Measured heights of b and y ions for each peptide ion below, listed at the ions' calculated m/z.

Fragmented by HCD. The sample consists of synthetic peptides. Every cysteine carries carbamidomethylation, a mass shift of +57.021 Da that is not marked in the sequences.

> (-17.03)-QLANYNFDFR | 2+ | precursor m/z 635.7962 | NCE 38
175.1190 370 y1; 225.1234 50 b2; 296.1605 90 b3;
322.1874 999 y2; 410.2034 40 b4; 437.2143 160 y3;
573.2667 90 b5; 584.2827 130 y4; 698.3256 280 y5;
861.3890 200 y6; 975.4319 50 y7

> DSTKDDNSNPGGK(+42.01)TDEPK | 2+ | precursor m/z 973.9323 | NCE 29
147.1128 20 y1; 244.1656 500 y2; 373.2082 70 y3;
488.2351 80 y4; 547.2358 110 b5; 589.2828 140 y5;
662.2628 140 b6; 759.3883 30 y6; 776.3057 110 b7;
816.4098 100 y7; 822.3790 230 y15^2; 863.3377 30 b8;
872.9028 110 y16^2; 873.4312 170 y8; 916.4189 100 y17^2;
970.4840 999 y9; 977.3807 270 b9; 1084.5270 120 y10;
1171.5590 140 y11; 1285.6019 80 y12; 1358.5819 20 b13;
1400.6288 100 y13; 1515.6558 150 y14; 1574.6565 100 b15;
1703.6991 60 b16

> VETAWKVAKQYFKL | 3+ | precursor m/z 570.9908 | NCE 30
132.1019 80 y1; 229.1183 619 b2; 260.1969 220 y2;
330.1660 70 b3; 401.2031 20 b4; 407.2653 60 y3;
449.2633 30 y7^2; 498.7975 20 y8^2; 562.8450 110 y9^2;
571.3218 290 b10^2; 587.2824 10 b5; 655.8846 230 y10^2;
691.4032 170 y11^2; 698.3872 70 y5; 715.3774 20 b6;
741.9270 999 y12^2; 790.4352 40 b13^2; 806.4483 450 y13^2;
814.4457 10 b7; 826.4822 60 y6; 885.4828 20 b8;
897.5193 120 y7; 996.5877 120 y8; 1124.6826 60 y9;
1310.7620 20 y10